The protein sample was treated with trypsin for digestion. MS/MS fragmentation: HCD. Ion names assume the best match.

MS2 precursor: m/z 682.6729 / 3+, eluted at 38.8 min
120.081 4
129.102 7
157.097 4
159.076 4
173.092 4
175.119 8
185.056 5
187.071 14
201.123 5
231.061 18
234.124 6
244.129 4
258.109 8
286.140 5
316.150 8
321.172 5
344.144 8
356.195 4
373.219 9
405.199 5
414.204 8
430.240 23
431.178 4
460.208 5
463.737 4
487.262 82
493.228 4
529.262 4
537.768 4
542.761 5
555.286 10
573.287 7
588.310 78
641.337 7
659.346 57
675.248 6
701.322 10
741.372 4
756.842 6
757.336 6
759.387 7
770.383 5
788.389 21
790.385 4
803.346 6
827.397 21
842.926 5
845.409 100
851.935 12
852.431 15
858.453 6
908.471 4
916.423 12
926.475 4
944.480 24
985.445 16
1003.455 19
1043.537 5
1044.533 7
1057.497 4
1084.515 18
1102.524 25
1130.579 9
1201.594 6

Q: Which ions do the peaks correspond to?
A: 175.119 (y1 +R) | 373.219 (y3 +PT) | 430.240 (y4 +G) | 487.262 (y5 +G) | 588.310 (y6 +T) | 659.346 (y7 +A) | 788.389 (y8 +E) | 845.409 (y9 +G) | 944.480 (y10 +V) | 1130.579 (y12 +SV) | 851.935 (y17 2+) | 908.471 (y18 2+ +I) | 231.061 (b2 +N(+0.98)D) | 344.144 (b3 +I) | 431.178 (b4 +S) | 675.248 (b6 +ED) | 803.346 (b7 +K) | 916.423 (b8 +L) | 1003.455 (b9 +S) | 1102.524 (b10 +V) | 1201.594 (b11 +V) | 356.195 (y3-NH3) | 641.337 (y7-H2O) | 321.172 (y7-H2O 2+) | 770.383 (y8-H2O) | 827.397 (y9-H2O) | 414.204 (y9-H2O 2+) | 926.475 (y10-H2O) | 463.737 (y10-H2O 2+) | 842.926 (y17-H2O 2+) | 985.445 (b9-H2O) | 493.228 (b9-H2O 2+) | 1084.515 (b10-H2O) | 542.761 (b10-H2O 2+) | 316.150 (a3) | 129.102 (VG-CO internal) | 157.097 (VG internal) | 159.076 (TG internal) | 173.092 (AT internal) | 187.071 (GE internal) | 201.123 (IS internal) | 244.129 (DK internal) | 258.109 (GEA internal) | 286.140 (VGE internal) | 852.431 (y17 2+ isotope)

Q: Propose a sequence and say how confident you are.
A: N(+0.98)DISEDKLSVVGEATGGPTR (0.99)

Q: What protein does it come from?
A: Endothelial zinc finger protein induced by tumor necrosis factor alpha (ZNF71, Q9NQZ8), residues 8 to 27.

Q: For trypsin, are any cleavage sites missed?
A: Yes; the enzyme missed 1, after K7.